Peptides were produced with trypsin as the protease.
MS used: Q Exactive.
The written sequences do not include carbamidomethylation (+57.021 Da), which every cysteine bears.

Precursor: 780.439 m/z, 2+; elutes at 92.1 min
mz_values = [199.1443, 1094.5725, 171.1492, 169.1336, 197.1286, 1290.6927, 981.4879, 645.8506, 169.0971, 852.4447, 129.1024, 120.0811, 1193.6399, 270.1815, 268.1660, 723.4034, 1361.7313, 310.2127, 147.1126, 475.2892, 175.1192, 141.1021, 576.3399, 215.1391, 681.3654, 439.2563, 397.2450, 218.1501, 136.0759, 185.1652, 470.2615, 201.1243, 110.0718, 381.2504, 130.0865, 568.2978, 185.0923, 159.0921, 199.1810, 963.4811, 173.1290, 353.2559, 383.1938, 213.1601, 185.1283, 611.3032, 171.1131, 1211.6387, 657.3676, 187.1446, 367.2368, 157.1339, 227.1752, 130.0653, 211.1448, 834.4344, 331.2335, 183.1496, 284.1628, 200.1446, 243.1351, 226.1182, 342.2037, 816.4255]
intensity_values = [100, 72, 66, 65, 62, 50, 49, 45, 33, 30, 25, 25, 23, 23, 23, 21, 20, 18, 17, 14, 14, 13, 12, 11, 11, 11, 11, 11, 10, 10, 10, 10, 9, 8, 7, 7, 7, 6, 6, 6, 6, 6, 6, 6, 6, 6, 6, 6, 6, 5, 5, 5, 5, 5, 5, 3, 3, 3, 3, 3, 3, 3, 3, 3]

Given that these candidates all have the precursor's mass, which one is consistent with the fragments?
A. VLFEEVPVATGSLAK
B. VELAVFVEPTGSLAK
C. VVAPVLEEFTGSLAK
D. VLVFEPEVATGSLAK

(C)
The b and y ion matches total 6 for A, 6 for B, 17 for C and 6 for D.

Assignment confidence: secure
Peak assignments: 199.1443 = b2+, 1094.5725 = y10+, 171.1492 = a2+, 169.1336 = internal-PV-CO, 197.1286 = internal-PV, 1290.6927 = y12+, 981.4879 = y9+, 645.8506 = y12++, 169.0971 = internal-AP, 852.4447 = y8+, 129.1024 = y1-H2O+, 120.0811 = imm F, 1193.6399 = y11+, 270.1815 = b3+, 268.1660 = internal-VAP, 723.4034 = y7+, 1361.7313 = y13+, 310.2127 = internal-PVL, 147.1126 = y1+, 475.2892 = y5+, 141.1021 = internal-AP-CO, 576.3399 = y6+, 215.1391 = internal-LE-CO, 681.3654 = y13++, 439.2563 = internal-PVLE, 218.1501 = y2+, 185.1652 = internal-VL-CO, 201.1243 = y2-NH3+, 381.2504 = internal-APVL, 130.0865 = y1-NH3+, 568.2978 = internal-PVLEE, 963.4811 = y9-H2O+, 213.1601 = internal-VL, 185.1283 = internal-LA, 171.1131 = internal-VA, 1211.6387 = b12-H2O+, 367.2368 = b4+, 157.1339 = internal-LA-CO, 834.4344 = y8-H2O+, 331.2335 = y3+, 243.1351 = internal-LE, 342.2037 = internal-VLE